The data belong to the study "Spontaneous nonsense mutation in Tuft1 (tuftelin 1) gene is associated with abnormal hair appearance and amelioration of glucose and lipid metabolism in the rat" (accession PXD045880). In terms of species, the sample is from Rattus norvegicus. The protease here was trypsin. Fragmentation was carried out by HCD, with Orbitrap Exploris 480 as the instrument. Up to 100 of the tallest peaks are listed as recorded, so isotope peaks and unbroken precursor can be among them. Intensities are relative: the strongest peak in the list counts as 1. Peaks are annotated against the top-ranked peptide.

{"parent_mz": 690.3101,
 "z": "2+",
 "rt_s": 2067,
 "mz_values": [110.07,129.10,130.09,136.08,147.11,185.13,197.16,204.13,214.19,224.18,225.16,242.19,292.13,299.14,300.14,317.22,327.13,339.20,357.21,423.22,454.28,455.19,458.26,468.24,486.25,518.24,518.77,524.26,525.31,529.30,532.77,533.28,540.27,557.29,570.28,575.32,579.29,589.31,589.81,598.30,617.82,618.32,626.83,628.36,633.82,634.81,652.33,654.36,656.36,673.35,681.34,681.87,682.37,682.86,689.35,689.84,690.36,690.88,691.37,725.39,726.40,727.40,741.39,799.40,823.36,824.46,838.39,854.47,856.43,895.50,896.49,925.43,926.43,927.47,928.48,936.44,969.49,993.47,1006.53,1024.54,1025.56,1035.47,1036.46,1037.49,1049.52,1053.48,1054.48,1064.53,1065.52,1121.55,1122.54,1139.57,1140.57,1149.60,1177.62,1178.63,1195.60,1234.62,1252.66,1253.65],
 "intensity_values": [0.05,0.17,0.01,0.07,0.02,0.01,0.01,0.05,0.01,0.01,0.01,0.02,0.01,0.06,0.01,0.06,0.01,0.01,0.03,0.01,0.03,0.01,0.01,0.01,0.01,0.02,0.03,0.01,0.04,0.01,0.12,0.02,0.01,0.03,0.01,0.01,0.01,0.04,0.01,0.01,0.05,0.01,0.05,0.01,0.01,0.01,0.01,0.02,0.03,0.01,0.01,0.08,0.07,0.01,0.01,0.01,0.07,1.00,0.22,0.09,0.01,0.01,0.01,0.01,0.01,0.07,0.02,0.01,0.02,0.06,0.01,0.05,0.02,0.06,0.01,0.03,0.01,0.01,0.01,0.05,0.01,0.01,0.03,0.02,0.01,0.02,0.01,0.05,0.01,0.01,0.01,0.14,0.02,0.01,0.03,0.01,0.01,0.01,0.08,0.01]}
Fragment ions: 129.10 [y1-H2O], 130.09 [y1-NH3], 136.08 [immonium Y], 147.11 [y1], 299.14 [a2], 300.14 [a2 13C], 327.13 [b2], 423.22 [y3], 455.19 [b3], 518.24 [y9-H2O++], 652.33 [y5], 838.39 [y7], 925.43 [y8], 926.43 [y8 13C], 1035.47 [y9-H2O], 1036.46 [y9-NH3], 1053.48 [y9], 1054.48 [y9 13C]
Best candidate: YYQSGETQEFK
Match confidence: probable, 90%
Mods: none
Monoisotopic mass: 1378.6041 Da
Bonds covered: 6 of 10
Order not fixed by the main ion series: G5-E6, T7-Q8, E9-F10
Probably co-isolated: KLDEAVAEAHLGK [z=2] - 204.13 [y2], 242.19 [b2], 317.22 [y3], 357.21 [b3], 454.28 [y4], 486.25 [b4], 525.31 [y5], 557.29 [b5], 654.36 [y6], 656.36 [b6], 725.39 [y7], 727.40 [b7], 824.46 [y8], 856.43 [b8], 895.50 [y9], 927.47 [b9], 1024.54 [y10], 1064.53 [b10], 1139.57 [y11], 1177.62 [b11], 1252.66 [y12]